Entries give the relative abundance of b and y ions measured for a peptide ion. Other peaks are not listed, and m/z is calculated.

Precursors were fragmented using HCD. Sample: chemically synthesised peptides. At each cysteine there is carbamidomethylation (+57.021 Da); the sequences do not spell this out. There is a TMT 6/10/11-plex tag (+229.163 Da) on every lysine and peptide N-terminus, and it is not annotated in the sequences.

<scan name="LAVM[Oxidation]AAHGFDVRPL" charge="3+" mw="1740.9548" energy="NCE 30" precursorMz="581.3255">
<moz>229.155 343.254 385.256 414.291 470.268 470.754 484.324 498.779 506.272 513.360 541.791 572.313 599.351 629.826 660.395 679.360 700.361 731.432 746.420 757.411 802.469 803.441 940.500 1011.537 1082.574</moz>
<ab>0.15 0.07 0.05 0.08 0.25 0.66 1.00 0.15 0.08 0.26 0.03 0.05 0.15 0.54 0.16 0.03 0.02 0.20 0.16 0.03 0.39 0.97 0.28 0.03 0.03</ab>
<ion>"y2" "b1" "y3" "b2" "b7^2+" "y8^2+" "y4" "b8^2+" "y9^2+" "b3" "y10^2+" "b9^2+" "y5" "b10^2+" "b4" "b11^2+" "y13^2+" "b5" "y6" "b12^2+" "b6" "y7" "y8" "y9" "y10"</ion>
</scan>

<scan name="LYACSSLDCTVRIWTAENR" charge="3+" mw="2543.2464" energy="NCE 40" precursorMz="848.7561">
<moz>175.119 289.162 343.254 418.204 489.242 506.318 572.815 577.355 590.289 703.354 737.385 776.369 824.417 828.408 889.453 904.441 911.449 1019.975 1024.533 1028.513 1101.507 1139.560 1185.575</moz>
<ab>1.00 0.70 0.85 0.05 0.18 0.50 0.05 0.39 0.16 0.68 0.27 0.37 0.19 0.15 0.32 0.09 0.29 0.14 0.08 0.23 0.10 0.31 0.14</ab>
<ion>"y1" "y2" "b1" "y3" "y4" "b2" "y9^2+" "b3" "y5" "y11^2+" "b4" "y6" "b5" "b12^2+" "y7" "y15^2+" "b6" "y17^2+" "b7" "b15^2+" "y18^2+" "b8" "b18^2+"</ion>
</scan>

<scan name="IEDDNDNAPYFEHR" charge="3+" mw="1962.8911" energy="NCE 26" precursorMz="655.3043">
<moz>175.119 312.178 343.254 376.180 424.706 441.220 460.225 472.297 517.246 574.760 587.324 588.289 631.781 702.351 751.352 816.394 848.405 895.397 919.442 931.421 1033.485 1045.464 1116.501</moz>
<ab>0.06 0.09 0.08 0.01 0.60 0.05 0.08 0.10 0.02 0.01 0.11 0.16 0.01 0.15 0.15 0.11 1.00 0.01 0.09 0.32 0.04 0.16 0.26</ab>
<ion>"y1" "y2" "b1" "y5^2+" "y6^2+" "y3" "y7^2+" "b2" "y8^2+" "y9^2+" "b3" "y4" "y10^2+" "b4" "y5" "b5" "y6" "b13^2+" "y7" "b6" "y8" "b7" "b8"</ion>
</scan>

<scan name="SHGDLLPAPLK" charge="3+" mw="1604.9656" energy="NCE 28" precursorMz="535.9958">
<moz>293.710 313.658 329.228 370.200 376.276 377.755 426.742 434.297 454.261 475.269 489.360 510.787 511.283 586.413 626.310 657.450 739.394 754.502 852.478 1020.568</moz>
<ab>0.91 0.31 0.05 1.00 0.11 0.44 0.32 0.03 0.01 0.09 0.05 0.05 0.03 0.40 0.06 0.05 0.11 0.26 0.24 0.02</ab>
<ion>"y3^2+" "b4^2+" "y4^2+" "b5^2+" "y1" "y5^2+" "b6^2+" "y6^2+" "b2" "b7^2+" "y2" "b8^2+" "b3" "y3" "b4" "y4" "b5" "y5" "b6" "b8"</ion>
</scan>

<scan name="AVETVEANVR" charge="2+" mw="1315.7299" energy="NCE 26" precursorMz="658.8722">
<moz>175.119 274.187 301.207 388.230 400.276 459.267 529.318 588.310 630.366 687.378 729.434 788.426 858.477 917.469 929.514 1016.537 1043.557 1142.625</moz>
<ab>0.56 0.09 0.53 0.04 0.43 0.99 0.51 0.13 0.24 0.12 0.38 0.47 1.00 0.53 0.26 0.68 0.50 0.34</ab>
<ion>"y1" "y2" "b1" "y3" "b2" "y4" "b3" "y5" "b4" "y6" "b5" "y7" "b6" "y8" "b7" "y9" "b8" "b9"</ion>
</scan>

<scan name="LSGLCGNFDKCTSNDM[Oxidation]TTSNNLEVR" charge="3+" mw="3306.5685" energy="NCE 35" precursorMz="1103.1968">
<moz>175.119 274.187 343.254 403.230 430.286 487.308 516.314 600.392 630.357 744.400 760.422 775.924 817.444 831.432 855.939 906.463 931.487 932.480 949.979 1007.000 1033.527 1058.004 1064.514 1078.555 1180.563 1189.052 1193.582 1295.590 1396.638 1439.652 1483.168</moz>
<ab>0.58 0.78 0.62 0.11 0.31 0.26 0.08 0.32 0.12 0.11 0.21 0.27 0.11 0.29 0.22 0.22 0.21 0.59 0.14 0.26 0.26 0.27 0.91 0.11 0.17 0.06 1.00 0.04 0.05 0.04 0.04</ab>
<ion>"y1" "y2" "b1" "y3" "b2" "b3" "y4" "b4" "y5" "y6" "b5" "b10^2+" "b6" "y7" "b11^2+" "b12^2+" "b7" "y8" "b13^2+" "b14^2+" "y9" "y16^2+" "b15^2+" "b8" "y10" "y18^2+" "b9" "y11" "b21^2+" "y23^2+" "y24^2+"</ion>
</scan>

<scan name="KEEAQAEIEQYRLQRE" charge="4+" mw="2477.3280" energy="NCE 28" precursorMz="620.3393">
<moz>148.060 294.218 304.162 358.739 423.260 432.220 458.779 496.767 522.808 545.304 558.327 617.831 622.848 645.351 679.390 743.911 781.900 817.418 881.940</moz>
<ab>0.13 0.13 0.04 0.30 0.35 0.04 0.13 0.52 0.26 0.13 0.30 0.35 1.00 0.09 0.17 0.26 0.09 0.09 0.04</ab>
<ion>"y1" "b1^2+" "y2" "b2^2+" "b3^2+" "y3" "b4^2+" "y7^2+" "b5^2+" "y4" "b6^2+" "y9^2+" "b7^2+" "b12^3+" "b8^2+" "b9^2+" "y12^2+" "y13^2+" "y14^2+"</ion>
</scan>